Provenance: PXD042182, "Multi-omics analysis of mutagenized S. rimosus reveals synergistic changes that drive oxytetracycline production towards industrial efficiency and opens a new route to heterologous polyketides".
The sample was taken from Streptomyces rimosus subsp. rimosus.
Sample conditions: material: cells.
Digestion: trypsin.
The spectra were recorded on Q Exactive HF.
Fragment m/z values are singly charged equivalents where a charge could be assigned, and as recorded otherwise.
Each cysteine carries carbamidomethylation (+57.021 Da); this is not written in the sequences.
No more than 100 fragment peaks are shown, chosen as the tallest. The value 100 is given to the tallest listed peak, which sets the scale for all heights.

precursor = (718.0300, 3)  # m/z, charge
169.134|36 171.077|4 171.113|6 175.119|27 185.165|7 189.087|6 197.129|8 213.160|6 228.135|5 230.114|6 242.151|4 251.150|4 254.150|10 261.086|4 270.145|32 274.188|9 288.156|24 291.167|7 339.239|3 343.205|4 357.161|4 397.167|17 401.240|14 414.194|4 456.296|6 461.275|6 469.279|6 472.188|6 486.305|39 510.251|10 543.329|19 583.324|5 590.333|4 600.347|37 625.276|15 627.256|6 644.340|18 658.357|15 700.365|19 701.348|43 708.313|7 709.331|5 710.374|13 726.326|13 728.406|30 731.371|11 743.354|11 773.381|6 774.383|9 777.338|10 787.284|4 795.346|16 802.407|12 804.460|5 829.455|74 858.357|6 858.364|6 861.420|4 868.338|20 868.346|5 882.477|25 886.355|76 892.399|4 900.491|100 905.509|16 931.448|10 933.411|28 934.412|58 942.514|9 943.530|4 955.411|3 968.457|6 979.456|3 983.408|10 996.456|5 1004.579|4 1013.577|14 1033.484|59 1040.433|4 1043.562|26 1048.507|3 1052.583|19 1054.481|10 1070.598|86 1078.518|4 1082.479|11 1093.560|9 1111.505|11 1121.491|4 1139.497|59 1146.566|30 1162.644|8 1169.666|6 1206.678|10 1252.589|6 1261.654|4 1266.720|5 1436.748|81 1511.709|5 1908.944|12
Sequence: VCHLDTCPVGIATQNPTLR
Certainty: good
Other candidates: none
Modified residues: only the fixed ones
Calculated mass: 2151.0565 Da
Intensity explained: 50%
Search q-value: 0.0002
Source protein: Glutamate synthase (NADPH) large chain (gltB1, A0ABY3ZAX9)
Measured neutral mass: 2151.068 Da
Order not shown by the fragments: V1-H3, P16-L18
Ion assignments: y8 900.491, y10 1070.598, b7 886.355, y7 829.455, b10 1139.497, y4 486.305, y5 600.347, int(PV-CO) 169.134, y6 728.406, y1 175.119, y8-H2O 882.477, y10-H2O 1052.583, b3 397.167, b5 625.276, y9 1013.577, b6 726.326, b9 1082.479, a10 1111.505, int(PVG) 254.150, b4 510.251, a9 1054.481, b8 983.408, int(PV) 197.129, b6-H2O 708.313, int(GI) 171.113, y11 1169.666, y4-NH3 469.279, a7 858.364, b11 1252.589, int(TQ) 230.114, y12 1266.720, y5-NH3 583.324, b7-H2O 868.346, int(CPV) 357.161, b10-H2O 1121.491, int(GIA) 242.151, int(HL) 251.150, a8 955.411